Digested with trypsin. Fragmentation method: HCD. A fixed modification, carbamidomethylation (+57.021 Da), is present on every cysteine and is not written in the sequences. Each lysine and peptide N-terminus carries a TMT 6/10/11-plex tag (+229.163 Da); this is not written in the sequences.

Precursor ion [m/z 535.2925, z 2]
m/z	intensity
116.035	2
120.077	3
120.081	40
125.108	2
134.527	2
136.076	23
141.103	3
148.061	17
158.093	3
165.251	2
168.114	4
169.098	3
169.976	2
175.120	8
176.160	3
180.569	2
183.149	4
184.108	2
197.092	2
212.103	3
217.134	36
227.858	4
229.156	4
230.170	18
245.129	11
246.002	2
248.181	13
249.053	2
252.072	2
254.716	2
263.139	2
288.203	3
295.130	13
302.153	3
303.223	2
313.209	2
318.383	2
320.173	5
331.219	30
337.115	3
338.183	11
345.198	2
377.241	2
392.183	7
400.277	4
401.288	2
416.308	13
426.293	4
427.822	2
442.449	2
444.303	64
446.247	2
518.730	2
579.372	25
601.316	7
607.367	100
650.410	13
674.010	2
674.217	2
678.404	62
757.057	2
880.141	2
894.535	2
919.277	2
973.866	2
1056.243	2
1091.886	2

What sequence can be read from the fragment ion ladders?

For the precursor at m/z 535.2925 in charge state 2+, the neutral mass is 1068.570 Da.

Reading the y ions from the C-terminus, with water plus a proton (19.018) as the start:
y1 148.061: +129.043 = E
y2 295.130: +147.069 = F
y3 392.183: +97.053 = P
From the end of the y ladder to the whole peptide (MH+): 677.39 = an unread stretch

b series | from N-terminus | start H+ (1.007):
b1 331.219: +330.212 = T with the terminal +229.16
b2 444.303: +113.084 = L/I
b3 607.367: +163.064 = Y
b4 678.404: +71.037 = A
Final b -> MH+ less water: 373.16 = an unread stretch

The matching sequence is TLYAPFE, which has a calculated mass of 1068.569 Da. The mass differences alone cannot distinguish L from I.

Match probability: 98%
Labelled peaks: b3 (607.367); b2 (444.303); b4 (678.404); immonium F (120.081); internal PF-28 (217.134); b1 (331.219); a3 (579.372); immonium Y (136.076); cleaved tag (230.170); y1 (148.061); a2 (416.308); a4 (650.410); y2 (295.130); internal PF (245.129); y3 (392.183); b2-18 (426.293); internal AP (169.098); internal AP-28 (141.103); a1 (303.223)